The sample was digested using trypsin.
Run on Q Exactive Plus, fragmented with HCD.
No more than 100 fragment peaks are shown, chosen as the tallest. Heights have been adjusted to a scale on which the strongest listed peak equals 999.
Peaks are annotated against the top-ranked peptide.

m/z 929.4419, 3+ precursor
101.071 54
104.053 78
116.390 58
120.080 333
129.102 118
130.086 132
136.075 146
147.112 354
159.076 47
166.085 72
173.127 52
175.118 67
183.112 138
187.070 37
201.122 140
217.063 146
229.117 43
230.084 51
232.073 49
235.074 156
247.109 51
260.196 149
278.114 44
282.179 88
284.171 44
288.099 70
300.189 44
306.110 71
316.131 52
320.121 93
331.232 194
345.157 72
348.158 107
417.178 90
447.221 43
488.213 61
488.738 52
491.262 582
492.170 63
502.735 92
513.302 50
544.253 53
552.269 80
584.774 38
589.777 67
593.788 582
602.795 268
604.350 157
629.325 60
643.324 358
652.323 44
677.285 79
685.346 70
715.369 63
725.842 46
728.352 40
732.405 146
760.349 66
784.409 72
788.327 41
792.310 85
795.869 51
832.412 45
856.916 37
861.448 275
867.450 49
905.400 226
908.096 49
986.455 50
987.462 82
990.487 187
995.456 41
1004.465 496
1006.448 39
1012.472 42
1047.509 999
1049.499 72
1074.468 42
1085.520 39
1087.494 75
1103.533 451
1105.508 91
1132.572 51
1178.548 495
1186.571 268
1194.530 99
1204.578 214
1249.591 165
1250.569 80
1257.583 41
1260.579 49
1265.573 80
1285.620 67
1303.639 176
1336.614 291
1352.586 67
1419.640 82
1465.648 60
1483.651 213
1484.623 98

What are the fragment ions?
* 147.112 = y1 +K
* 260.196 = y2 +L
* 331.232 = y3 +A
* 491.262 = y4 +C(cam)
* 604.350 = y5 +I
* 732.405 = y6 +Q
* 861.448 = y7 +E
* 990.487 = y8 +E
* 1047.509 = y9 +G
* 1178.548 = y10 +M
* 589.777 = y10++
* 1249.591 = y11 +A
* 1336.614 = y12 +S
* 1483.651 = y13 +M(ox)
* 320.121 = b3 +DGF
* 492.170 = b5 +GD
* 677.285 = b7 +GK
* 792.310 = b8 +D
* 905.400 = b9 +L
* 1004.465 = b10 +V
* 502.735 = b10++
* 1103.533 = b11 +V
* 552.269 = b11++
* 1204.578 = b12 +T
* 602.795 = b12++
* 1303.639 = b13 +V
* 652.323 = b13++
* 725.842 = b14++ +M(ox)
* 129.102 = y1-H2O
* 130.086 = y1-NH3
* 715.369 = y6-NH3
* 1465.648 = y13-H2O
* 986.455 = b10-H2O
* 1085.520 = b11-H2O
* 1186.571 = b12-H2O
* 593.788 = b12-H2O++
* 643.324 = b13-H2O++
* 760.349 = b15-H2O++
* 795.869 = b16-H2O++
* 159.076 = SA internal
* 173.127 = VT-CO internal
* 183.112 = VT-H2O internal
* 187.070 = GE internal
* 201.122 = VT internal
* 217.063 = M(ox)S-H2O internal
* 229.117 = DL internal
* 232.073 = C(cam)A internal
* 235.074 = M(ox)S internal
* 247.109 = VM(ox) internal
* 282.179 = VVT-H2O internal
* 288.099 = M(ox)SA-H2O internal
* 300.189 = VVT internal
* 306.110 = M(ox)SA internal
* 345.157 = IC(cam)A internal
* 348.158 = TVM(ox) internal
* 101.071 = immonium Q
* 104.053 = immonium M
* 120.080 = immonium F

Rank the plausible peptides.
DGFGDGKDLVVTVM(ox)SAMGEEQIC(cam)ALK
Estimated confidence: confident, 99%

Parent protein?
Translation initiation factor 5A C-terminal domain-containing protein (AXG93_2402s1310, A0A176VUV1), residues 301 to 326 (other genes whose proteins hold it: 1).

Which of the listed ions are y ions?
y1, y2, y3, y4, y5, y6, y7, y8, y9, y10, y11, y12 and y13.

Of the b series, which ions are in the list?
b3, b5, b7, b8, b9, b10, b11, b12, b13 and b14.

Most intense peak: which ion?
mz=1047.509; ion=y9; description=the last 9 residues (GEEQICALK), charge 1+